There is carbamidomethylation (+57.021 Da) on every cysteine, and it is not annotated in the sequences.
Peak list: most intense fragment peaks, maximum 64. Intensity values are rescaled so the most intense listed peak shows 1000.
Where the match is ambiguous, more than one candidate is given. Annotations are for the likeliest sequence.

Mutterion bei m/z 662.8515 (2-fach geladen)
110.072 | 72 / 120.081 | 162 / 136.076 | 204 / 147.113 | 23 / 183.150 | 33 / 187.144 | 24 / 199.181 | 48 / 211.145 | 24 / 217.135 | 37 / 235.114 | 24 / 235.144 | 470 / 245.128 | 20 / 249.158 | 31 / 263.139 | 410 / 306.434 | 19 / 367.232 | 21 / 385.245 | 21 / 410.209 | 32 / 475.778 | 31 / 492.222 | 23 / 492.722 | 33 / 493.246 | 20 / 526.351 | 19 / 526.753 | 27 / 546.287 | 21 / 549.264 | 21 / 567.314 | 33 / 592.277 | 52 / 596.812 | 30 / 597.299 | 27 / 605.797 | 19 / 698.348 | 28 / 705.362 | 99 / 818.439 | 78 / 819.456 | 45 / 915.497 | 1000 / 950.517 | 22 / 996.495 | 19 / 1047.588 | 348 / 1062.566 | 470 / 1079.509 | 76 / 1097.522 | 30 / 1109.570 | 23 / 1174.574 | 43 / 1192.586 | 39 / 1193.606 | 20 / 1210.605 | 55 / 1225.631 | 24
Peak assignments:
147.113  y1 +K
592.277  y5
705.362  y6 +L
818.439  y7 +L
915.497  y8 +P
1062.566  y9 +F
1225.631  y10 +Y
263.139  b2 +VY
410.209  b3 +F
245.128  b2-H2O
235.144  a2
183.150  int. PL-CO
211.145  int. PL
567.314  int. PLLNE
120.081  immonium F
136.076  immonium Y
Possible peptides:
1. VYFPLLNEMAK (99%)
Formula: C63H97N13O16S
Monoisotopic mass: 1323.6897 Da
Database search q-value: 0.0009
Measured neutral mass: 1323.688 Da
Termini: one end was not made by the enzyme

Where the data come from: The sample derives from Homo sapiens. Cleaved with trypsin. Note that the instrument was LTQ Orbitrap Elite. Processing: isotope clusters collapsed and converted to charge 1; other peaks left as measured.